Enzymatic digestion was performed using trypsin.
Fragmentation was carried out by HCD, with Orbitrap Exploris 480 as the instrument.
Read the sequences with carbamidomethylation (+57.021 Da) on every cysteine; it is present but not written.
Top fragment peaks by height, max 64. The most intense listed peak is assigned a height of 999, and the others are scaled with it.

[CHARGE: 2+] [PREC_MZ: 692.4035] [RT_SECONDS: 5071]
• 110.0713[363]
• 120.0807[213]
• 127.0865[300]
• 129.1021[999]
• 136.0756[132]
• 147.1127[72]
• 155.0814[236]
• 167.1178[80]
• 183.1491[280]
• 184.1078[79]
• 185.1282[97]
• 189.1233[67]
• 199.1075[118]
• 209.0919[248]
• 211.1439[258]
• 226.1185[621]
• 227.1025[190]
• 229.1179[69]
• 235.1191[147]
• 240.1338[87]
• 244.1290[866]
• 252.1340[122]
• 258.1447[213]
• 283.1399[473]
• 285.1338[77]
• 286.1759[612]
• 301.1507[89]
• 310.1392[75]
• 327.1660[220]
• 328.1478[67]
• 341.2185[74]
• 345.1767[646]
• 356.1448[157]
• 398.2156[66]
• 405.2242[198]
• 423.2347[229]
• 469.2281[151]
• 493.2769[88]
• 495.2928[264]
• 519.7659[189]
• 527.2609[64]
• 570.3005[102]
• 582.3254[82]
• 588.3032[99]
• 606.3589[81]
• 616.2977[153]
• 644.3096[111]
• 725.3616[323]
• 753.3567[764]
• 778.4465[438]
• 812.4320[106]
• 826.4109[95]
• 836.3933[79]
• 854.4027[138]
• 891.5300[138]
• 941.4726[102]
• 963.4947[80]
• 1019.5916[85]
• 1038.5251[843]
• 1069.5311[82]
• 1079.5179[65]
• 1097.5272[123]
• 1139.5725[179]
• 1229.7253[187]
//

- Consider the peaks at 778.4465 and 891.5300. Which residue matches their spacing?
  Subtraction gives 113.0835, which matches the residue mass of leucine or isoleucine (L/I) (113.0841).

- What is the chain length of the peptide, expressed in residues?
  Peptide length = 14 residues.

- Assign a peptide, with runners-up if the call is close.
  {"GPPLQIPVSPGPPK": "99%"}

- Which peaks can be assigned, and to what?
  [(127.0865, "a2"), (129.1021, "y1-H2O"), (147.1127, "y1"), (155.0814, "b2"), (252.1340, "b3"), (341.2185, "y3"), (493.2769, "b5"), (495.2928, "y5"), (582.3254, "y6"), (606.3589, "b6"), (778.4465, "y8"), (891.5300, "y9"), (1019.5916, "y10"), (1229.7253, "y12")]

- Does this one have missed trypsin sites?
  Missed sites: 0.

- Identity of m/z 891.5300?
  The signal at m/z 891.5300 corresponds to y9, namely the last 9 residues (IPVSPGPPK), charge 1+.

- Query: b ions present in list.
  b2, b3, b5 and b6.